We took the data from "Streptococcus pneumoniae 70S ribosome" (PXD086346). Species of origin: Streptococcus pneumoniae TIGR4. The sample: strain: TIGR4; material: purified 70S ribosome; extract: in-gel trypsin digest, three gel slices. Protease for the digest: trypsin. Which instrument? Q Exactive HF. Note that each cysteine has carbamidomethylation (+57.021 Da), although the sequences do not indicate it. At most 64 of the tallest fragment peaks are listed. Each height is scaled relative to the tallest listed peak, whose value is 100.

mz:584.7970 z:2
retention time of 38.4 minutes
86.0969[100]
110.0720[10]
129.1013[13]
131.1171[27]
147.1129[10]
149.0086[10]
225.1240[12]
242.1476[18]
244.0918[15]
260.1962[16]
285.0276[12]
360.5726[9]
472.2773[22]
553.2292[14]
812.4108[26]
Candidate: IQDPENPDLK
Conf.: 0.99
PTMs: none
Molecular formula: C50H81N13O19
Calculated mass: 1167.5772 Da
Precursor error: +1.9 ppm
Backbone bonds with an ion: 5 of 9
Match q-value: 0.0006
From protein: Oligopeptide transport system permease protein AmiC (amiC, P0A4M7)
Precursor neutral mass: 1167.579 Da
Peak assignments: 147.1129 (y_1+); 260.1962 (y_2+); 472.2773 (y_4+); 812.4108 (y_7+); 242.1476 (b_2+); 129.1013 (y_1-H2O+); 225.1240 (b_2-NH3+); 244.0918 (internal QD); 86.0969 (Imm-L/I)